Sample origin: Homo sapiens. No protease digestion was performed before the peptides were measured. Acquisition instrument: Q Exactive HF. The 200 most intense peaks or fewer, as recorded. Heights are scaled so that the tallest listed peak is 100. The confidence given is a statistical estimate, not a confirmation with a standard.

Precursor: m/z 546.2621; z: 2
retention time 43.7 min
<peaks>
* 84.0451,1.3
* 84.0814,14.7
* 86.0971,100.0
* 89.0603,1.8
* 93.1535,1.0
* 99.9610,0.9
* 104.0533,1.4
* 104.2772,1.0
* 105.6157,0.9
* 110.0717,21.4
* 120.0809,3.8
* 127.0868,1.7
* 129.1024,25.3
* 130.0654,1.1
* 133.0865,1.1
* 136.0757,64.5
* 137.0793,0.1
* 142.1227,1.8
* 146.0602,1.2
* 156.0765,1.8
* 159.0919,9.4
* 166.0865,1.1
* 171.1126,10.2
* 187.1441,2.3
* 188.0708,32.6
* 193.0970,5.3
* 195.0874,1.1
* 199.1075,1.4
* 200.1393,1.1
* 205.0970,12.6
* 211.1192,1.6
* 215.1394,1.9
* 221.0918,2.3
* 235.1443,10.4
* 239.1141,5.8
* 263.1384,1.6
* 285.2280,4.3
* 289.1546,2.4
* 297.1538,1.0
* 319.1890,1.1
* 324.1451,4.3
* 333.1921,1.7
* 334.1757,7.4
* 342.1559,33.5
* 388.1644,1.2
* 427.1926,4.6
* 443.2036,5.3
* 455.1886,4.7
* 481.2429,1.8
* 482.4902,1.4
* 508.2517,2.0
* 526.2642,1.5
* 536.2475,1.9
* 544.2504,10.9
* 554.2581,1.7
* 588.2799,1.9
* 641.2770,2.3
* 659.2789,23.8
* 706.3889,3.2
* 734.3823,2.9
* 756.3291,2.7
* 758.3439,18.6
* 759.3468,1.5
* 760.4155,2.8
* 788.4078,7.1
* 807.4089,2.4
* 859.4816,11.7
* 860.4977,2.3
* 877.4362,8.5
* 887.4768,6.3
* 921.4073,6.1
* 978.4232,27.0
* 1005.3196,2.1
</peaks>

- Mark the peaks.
  86.10 immonium L/I, 136.08 immonium Y, 342.16 y2, 978.42 y8, 659.28 y5, 110.07 immonium H, 758.34 y6, 205.10 y1, 544.25 y4, 235.14 int. YV-CO, 171.11 b2, 159.09 immonium W, 334.18 b3, 921.41 y7, 239.11 int. TH, 193.10 int. GY-CO, 443.20 y3, 455.19 int. DTTH, 324.15 y2-H2O, 221.09 int. GY, 263.14 int. YV, 211.12 int. TH-CO, 759.35 y6+i, 137.08 immonium Y+i

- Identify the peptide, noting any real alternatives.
  IGYVDTTHW
Match confidence: near certain, 99%

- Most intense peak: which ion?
  The peak at m/z 86.0971 is immonium L/I: the immonium ion of leucine or isoleucine.

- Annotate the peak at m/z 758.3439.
  The ion at m/z 758.3439 is y6, corresponding to the last 6 residues (VDTTHW), charge 1+.

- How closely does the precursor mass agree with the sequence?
  The error is +1.2 ppm relative to the theoretical m/z of 546.2615.